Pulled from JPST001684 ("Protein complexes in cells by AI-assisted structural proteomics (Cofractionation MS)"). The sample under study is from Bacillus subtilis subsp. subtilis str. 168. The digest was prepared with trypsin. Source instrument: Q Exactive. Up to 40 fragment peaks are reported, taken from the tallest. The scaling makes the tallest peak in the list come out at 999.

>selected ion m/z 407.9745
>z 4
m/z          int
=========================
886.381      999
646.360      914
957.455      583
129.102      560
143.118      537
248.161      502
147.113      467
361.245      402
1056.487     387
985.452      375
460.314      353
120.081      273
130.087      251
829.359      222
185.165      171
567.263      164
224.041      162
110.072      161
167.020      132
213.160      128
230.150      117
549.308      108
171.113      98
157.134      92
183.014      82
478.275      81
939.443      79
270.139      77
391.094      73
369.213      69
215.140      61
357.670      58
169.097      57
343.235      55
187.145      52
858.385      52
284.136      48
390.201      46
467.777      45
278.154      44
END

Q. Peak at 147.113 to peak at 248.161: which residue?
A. The spacing of 101.048 matches threonine (T), whose residue mass is 101.048.

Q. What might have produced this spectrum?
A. SREGHFDGVAIVLTK - 99%

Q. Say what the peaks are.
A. y(1) +K = 147.113, y(2) +T = 248.161, y(3) +L = 361.245, y(4) +V = 460.314, b(5) = 567.263, b(5) 2+ = 284.136, b(6) 2+ +F = 357.670, b(7) +D = 829.359, b(8) +G = 886.381, b(9) +V = 985.452, b(10) +A = 1056.487, y(1)-H2O = 129.102, y(1)-NH3 = 130.087, y(2)-H2O = 230.150, y(3)-H2O = 343.235, a(8) = 858.385, a(9) = 957.455, int VA-CO = 143.118, int VA = 171.113, int IV-CO = 185.165, int LT-CO = 187.145, int IV = 213.160, int LT = 215.140, H immonium = 110.072, F immonium = 120.081

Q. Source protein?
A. Pantothenate synthetase (panC, P52998), residues 120 to 134.